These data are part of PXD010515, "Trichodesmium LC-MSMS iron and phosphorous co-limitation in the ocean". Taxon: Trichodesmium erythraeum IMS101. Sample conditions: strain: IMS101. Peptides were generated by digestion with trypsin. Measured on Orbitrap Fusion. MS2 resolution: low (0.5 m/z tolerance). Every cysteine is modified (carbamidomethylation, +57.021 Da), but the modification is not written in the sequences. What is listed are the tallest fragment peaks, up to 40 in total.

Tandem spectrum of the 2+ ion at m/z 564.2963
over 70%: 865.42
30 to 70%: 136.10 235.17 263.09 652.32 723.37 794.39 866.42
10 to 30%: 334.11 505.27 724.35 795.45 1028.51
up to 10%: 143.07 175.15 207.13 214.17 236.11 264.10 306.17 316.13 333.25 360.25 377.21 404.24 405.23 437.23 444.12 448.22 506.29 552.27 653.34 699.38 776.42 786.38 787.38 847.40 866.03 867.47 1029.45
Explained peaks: 175.15: y1, 333.25: y3, 404.24: y4, 505.27: y5, 652.32: y6, 723.37: y7, 794.39: y8, 865.42: y9, 1028.51: y10, 263.09: b2, 334.11: b3, 405.23: b4, 795.45: b8, 776.42: y8-H2O, 847.40: y9-H2O, 235.17: a2, 306.17: a3, 377.21: a4, 448.22: a5, 136.10: imm Y, 506.29: y5 iso1, 653.34: y6 iso1, 1029.45: y10 iso1
Best candidate: VYAAAFTASAR
Assignment confidence: 99%
Precursor error: +0.8 ppm
Measured neutral mass: 1126.578 Da